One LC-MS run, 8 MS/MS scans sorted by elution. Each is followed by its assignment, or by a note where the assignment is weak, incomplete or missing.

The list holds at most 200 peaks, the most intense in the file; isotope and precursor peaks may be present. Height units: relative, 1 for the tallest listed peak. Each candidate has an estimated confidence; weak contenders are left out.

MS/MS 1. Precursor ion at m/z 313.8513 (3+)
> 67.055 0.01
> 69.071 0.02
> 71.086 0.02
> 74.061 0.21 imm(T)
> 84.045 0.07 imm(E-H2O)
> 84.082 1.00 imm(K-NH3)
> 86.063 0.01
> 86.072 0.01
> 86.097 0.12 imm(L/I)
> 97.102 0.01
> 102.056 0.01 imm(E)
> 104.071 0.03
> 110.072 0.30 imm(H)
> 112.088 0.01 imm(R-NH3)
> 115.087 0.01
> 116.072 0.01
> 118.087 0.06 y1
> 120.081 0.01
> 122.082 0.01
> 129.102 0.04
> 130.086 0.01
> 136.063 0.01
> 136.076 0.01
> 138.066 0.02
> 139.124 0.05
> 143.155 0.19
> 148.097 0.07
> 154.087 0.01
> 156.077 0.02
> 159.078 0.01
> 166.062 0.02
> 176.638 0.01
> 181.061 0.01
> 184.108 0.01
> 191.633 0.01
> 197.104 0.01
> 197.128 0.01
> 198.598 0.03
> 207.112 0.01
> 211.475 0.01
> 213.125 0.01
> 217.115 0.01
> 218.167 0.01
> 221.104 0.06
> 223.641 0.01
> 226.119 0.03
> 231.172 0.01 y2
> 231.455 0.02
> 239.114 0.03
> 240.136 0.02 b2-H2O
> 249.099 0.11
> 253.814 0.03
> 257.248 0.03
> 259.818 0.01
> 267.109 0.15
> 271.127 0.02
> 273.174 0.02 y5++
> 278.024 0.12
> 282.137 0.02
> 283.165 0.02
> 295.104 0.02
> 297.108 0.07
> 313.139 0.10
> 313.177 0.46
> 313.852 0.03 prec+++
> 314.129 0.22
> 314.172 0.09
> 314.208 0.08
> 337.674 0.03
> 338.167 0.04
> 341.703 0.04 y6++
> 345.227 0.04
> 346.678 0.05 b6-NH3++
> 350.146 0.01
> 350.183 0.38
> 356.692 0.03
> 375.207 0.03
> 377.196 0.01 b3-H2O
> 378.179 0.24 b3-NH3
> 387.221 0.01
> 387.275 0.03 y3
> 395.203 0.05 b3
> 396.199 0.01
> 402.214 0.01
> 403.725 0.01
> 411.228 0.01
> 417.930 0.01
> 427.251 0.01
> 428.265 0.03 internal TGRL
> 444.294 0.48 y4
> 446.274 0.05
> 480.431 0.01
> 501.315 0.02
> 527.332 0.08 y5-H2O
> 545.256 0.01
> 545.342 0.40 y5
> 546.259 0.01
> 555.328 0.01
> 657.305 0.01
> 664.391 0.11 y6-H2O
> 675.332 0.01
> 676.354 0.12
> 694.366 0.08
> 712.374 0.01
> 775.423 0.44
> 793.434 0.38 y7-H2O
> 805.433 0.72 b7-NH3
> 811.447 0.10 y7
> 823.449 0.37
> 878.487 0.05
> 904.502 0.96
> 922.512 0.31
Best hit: KEHTGRLV (0.99)
Modifications: none
Elemental formula: C40H70N14O12

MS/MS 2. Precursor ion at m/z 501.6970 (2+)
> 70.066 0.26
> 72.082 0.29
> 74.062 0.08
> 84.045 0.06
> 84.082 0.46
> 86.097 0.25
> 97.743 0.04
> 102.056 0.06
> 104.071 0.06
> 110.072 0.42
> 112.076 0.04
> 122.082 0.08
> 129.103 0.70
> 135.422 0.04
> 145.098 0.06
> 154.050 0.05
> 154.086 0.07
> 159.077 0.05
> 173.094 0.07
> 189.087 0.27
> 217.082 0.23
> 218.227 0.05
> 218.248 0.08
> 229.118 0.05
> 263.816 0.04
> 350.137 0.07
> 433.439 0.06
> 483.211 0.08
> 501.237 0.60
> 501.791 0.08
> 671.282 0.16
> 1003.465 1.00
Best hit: no confident match

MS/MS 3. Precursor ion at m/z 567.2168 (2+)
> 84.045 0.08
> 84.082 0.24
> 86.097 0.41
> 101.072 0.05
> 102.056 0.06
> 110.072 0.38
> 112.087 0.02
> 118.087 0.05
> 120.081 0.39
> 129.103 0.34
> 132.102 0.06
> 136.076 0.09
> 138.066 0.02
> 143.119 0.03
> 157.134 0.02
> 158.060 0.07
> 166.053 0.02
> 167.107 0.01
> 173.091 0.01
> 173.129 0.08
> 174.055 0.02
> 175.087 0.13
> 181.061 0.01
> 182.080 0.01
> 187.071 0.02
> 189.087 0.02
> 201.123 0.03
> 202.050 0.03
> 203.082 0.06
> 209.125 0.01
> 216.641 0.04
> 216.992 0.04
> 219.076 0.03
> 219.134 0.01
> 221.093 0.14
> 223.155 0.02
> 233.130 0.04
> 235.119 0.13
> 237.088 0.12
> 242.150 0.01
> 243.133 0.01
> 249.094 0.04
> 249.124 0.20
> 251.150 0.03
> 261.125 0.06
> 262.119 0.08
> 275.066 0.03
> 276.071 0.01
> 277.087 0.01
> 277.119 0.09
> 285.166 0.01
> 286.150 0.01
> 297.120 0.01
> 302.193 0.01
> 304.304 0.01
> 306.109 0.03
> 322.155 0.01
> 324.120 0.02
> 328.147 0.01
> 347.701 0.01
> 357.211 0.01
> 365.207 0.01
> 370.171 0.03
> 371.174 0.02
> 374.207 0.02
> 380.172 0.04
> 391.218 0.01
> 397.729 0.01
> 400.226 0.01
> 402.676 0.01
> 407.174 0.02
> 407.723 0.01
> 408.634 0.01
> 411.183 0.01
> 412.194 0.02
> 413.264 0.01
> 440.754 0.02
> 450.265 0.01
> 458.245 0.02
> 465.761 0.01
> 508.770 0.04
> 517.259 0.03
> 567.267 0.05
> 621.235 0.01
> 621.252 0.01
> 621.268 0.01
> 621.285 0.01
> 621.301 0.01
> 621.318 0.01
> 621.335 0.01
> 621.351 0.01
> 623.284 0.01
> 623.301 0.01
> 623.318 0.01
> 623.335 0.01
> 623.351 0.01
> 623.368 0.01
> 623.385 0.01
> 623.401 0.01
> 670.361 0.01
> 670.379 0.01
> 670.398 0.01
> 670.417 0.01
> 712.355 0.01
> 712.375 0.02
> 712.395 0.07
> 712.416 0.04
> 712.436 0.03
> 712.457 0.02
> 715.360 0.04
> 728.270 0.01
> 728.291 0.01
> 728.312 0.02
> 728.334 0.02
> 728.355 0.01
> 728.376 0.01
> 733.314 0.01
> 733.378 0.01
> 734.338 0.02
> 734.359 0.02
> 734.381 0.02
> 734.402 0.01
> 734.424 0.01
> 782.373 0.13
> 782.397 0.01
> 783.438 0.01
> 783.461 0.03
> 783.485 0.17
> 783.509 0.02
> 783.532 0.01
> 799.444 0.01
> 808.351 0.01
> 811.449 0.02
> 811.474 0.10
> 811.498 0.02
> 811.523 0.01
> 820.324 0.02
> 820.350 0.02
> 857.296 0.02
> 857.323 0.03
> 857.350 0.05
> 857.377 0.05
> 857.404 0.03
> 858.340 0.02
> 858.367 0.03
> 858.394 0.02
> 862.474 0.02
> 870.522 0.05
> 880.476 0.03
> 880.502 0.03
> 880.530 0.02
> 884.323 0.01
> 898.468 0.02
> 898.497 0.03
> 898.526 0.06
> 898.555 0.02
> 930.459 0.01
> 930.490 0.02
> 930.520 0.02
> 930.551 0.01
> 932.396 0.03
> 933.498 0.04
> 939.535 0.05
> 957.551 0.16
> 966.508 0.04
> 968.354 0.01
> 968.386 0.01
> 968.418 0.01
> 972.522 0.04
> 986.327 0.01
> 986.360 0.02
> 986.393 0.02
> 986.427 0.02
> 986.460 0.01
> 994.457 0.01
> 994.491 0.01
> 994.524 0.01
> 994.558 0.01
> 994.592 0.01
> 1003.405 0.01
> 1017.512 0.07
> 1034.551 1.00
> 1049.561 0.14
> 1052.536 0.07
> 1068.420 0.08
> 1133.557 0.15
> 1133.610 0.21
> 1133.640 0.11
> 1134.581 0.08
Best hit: none found

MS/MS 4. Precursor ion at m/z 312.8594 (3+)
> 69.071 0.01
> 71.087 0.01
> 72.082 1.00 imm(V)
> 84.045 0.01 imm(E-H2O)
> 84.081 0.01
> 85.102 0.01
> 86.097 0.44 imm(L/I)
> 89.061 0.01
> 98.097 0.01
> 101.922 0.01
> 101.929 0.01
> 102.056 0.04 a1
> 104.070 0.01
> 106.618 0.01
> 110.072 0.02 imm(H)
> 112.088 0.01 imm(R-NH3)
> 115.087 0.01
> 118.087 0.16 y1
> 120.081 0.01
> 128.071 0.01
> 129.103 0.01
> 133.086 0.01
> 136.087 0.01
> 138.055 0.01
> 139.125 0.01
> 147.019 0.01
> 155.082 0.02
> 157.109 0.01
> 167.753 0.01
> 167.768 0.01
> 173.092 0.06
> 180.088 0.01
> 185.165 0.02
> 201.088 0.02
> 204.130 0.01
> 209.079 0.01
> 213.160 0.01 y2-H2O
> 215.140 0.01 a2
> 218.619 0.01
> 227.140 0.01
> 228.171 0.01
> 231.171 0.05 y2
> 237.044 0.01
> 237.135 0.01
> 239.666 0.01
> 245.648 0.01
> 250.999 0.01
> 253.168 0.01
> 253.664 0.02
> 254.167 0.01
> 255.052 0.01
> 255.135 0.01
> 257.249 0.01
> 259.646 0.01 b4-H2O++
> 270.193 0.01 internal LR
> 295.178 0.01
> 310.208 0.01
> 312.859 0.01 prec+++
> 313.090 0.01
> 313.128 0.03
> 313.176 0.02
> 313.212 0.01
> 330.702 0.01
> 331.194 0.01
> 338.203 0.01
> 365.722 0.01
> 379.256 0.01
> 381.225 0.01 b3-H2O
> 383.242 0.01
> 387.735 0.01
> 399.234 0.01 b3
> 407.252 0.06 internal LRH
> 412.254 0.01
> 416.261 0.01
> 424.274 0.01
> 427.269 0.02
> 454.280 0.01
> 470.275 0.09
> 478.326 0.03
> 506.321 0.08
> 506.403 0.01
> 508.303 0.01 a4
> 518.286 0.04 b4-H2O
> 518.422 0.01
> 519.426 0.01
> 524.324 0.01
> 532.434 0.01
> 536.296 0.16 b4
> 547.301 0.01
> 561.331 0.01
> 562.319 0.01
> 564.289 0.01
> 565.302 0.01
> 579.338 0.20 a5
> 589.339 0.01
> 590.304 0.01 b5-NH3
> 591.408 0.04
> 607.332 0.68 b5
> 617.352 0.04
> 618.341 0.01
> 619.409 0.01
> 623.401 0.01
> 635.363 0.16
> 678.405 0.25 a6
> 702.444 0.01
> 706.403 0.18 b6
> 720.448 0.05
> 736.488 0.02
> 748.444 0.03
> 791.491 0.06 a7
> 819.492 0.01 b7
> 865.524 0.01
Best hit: ELRHAVLV (0.45) or AEIRHVLV (0.40)
More than one sequence is compatible with the scan.

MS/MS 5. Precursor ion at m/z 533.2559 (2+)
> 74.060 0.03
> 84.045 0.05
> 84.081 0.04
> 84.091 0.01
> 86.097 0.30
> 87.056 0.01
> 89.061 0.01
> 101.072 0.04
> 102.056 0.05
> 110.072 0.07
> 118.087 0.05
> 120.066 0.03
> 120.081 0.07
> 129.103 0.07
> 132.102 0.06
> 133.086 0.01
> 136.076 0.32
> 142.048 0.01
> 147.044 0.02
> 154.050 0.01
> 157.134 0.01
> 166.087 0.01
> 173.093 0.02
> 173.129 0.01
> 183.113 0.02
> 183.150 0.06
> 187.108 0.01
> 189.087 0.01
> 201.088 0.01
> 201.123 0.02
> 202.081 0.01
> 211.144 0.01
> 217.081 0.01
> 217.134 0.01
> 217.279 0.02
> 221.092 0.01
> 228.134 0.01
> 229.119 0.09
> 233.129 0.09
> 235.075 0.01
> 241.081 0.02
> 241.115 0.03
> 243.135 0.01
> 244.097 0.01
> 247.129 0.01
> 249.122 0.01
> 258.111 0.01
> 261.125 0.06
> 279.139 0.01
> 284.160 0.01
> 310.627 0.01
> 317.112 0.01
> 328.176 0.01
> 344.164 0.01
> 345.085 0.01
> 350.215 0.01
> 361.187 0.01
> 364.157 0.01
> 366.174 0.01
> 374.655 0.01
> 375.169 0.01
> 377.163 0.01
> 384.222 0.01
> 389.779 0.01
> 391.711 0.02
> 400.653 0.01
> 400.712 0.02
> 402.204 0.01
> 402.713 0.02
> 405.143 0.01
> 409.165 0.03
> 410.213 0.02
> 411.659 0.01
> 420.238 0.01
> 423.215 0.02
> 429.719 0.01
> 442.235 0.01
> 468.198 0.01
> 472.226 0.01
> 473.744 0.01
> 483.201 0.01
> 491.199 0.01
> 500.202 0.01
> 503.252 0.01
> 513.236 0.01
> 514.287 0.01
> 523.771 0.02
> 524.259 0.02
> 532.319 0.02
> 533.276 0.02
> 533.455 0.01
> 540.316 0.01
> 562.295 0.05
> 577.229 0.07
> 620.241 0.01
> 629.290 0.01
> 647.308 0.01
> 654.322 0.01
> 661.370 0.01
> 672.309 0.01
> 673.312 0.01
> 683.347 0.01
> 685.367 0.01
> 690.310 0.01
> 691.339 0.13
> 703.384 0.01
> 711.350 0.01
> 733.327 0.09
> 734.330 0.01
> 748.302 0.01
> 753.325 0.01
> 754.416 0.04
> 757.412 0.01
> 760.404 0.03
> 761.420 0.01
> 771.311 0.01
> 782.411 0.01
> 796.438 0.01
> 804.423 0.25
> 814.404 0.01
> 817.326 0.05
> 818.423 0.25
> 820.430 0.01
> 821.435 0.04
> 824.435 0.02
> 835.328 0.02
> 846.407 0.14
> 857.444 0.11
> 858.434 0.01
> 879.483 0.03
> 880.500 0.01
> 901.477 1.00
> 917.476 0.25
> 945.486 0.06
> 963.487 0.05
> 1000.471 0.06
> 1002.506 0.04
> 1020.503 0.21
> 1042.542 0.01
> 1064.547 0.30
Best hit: unassigned

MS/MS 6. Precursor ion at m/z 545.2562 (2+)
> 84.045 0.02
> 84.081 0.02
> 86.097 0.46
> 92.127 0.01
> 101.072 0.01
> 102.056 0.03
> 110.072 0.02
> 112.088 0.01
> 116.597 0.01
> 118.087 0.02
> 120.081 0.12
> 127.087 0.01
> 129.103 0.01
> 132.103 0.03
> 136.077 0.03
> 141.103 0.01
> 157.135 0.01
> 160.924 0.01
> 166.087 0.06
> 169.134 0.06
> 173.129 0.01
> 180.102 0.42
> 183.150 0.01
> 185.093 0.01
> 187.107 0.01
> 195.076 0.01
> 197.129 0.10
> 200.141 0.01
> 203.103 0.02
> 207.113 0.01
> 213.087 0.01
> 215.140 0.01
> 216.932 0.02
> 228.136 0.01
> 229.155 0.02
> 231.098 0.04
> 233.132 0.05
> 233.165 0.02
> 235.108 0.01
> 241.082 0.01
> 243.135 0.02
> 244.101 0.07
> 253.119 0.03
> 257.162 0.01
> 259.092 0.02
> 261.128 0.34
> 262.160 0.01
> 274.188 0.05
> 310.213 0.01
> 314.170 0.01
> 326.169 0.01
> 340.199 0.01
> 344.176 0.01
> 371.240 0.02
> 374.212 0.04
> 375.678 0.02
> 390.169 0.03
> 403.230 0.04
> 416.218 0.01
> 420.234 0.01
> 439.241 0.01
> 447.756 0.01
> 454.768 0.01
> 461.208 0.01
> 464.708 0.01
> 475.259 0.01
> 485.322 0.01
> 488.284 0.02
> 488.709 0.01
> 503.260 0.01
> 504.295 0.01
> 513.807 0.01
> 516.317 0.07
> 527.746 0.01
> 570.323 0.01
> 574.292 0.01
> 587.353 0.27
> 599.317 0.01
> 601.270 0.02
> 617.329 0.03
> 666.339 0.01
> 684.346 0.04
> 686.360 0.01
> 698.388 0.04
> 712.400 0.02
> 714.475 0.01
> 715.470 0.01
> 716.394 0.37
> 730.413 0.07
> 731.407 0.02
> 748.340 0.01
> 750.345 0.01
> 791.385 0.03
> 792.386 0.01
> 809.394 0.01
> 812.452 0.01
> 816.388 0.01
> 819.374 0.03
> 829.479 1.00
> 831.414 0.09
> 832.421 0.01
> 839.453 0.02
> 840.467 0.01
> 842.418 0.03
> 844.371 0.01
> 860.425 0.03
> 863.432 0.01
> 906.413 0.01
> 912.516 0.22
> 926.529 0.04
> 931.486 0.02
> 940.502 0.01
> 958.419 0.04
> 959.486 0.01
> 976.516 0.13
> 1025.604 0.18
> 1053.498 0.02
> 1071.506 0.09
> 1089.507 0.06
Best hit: no reliable match
Several fragments fit a peptide of similar m/z: IM(ox)LEALERV (2+, m/z 545.30): 118.09 = y1 | 261.13 = b2 | 274.19 = y2 | 374.21 = b3 | 403.23 = y3 | 516.32 = y4 | 574.29 = b5 | 587.35 = y5 | 716.39 = y6 | 829.48 = y7 | 976.52 = y8

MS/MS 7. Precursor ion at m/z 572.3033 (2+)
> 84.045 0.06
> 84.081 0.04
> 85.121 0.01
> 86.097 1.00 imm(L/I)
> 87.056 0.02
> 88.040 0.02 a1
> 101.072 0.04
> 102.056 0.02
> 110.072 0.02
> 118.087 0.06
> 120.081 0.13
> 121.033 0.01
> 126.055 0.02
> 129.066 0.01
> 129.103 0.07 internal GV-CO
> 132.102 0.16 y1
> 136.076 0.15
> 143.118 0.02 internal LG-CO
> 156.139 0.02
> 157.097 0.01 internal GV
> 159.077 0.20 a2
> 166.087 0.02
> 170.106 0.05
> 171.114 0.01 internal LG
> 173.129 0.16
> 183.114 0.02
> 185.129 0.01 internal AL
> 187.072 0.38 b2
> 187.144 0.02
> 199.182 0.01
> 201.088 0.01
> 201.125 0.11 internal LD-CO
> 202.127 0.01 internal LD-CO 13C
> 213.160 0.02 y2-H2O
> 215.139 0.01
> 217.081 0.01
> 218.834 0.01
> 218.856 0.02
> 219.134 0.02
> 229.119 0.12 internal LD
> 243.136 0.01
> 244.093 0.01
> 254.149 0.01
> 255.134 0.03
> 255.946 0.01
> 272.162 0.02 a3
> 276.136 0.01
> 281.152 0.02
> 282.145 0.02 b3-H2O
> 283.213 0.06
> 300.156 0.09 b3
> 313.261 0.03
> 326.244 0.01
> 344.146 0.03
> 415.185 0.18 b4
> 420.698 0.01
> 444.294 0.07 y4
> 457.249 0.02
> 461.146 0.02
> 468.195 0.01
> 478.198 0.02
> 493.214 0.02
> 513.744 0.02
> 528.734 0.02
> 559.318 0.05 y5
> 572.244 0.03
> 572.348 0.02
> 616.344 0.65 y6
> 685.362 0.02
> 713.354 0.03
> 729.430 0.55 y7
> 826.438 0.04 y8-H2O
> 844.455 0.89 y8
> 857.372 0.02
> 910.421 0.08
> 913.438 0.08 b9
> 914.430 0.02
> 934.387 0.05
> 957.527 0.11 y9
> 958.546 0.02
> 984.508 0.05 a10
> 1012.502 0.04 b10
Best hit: DALDLGDRGVL (0.98)
Modifications: none
Elemental formula: C48H82N14O18

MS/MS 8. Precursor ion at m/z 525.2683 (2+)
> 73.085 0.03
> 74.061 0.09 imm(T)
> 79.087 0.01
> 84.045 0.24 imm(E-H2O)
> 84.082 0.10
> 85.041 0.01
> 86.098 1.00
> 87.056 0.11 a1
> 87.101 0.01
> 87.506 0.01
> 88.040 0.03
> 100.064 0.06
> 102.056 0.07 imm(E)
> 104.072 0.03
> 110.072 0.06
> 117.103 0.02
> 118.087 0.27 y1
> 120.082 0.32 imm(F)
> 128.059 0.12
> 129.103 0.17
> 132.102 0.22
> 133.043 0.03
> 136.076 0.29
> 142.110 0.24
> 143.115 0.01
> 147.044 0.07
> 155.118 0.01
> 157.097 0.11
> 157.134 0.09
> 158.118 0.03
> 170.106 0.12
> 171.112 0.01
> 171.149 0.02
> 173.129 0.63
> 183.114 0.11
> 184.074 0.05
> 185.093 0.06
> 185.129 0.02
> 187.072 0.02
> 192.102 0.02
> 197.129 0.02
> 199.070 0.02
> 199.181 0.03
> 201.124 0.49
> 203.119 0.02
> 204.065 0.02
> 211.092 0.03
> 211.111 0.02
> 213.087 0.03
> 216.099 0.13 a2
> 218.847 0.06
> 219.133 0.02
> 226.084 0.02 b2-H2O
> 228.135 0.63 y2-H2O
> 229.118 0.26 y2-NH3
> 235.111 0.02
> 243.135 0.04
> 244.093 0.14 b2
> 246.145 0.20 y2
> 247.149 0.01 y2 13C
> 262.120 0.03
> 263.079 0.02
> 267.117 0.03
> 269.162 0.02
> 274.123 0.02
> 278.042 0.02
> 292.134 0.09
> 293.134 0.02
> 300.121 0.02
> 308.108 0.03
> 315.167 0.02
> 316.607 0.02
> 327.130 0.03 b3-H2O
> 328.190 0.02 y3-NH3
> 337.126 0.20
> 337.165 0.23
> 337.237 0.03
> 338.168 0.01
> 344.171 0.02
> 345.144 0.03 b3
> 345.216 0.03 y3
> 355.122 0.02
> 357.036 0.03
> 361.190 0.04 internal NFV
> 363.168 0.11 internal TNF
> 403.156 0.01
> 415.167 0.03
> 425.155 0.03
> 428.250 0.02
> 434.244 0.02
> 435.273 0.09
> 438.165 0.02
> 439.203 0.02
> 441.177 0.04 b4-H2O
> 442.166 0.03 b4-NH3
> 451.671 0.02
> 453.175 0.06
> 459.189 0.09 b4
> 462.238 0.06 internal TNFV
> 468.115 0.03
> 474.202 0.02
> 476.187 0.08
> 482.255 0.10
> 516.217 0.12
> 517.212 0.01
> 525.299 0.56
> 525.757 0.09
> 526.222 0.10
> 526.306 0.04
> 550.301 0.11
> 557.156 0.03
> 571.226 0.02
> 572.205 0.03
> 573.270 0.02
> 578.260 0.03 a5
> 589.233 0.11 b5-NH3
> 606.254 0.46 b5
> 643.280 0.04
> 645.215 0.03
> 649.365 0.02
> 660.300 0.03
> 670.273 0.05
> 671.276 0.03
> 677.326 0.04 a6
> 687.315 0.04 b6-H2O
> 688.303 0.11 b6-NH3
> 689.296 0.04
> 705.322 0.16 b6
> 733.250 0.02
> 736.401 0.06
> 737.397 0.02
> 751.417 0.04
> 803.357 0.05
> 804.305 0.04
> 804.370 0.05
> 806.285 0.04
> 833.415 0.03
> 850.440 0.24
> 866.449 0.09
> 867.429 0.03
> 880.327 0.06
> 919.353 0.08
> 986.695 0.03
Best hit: NETNFVVQV (0.98)
Modifications: none
Elemental formula: C46H72N12O16

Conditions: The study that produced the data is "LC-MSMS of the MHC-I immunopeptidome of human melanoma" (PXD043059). Derived from Homo sapiens. No protease digestion was performed before the peptides were measured. Source instrument: orbitrap.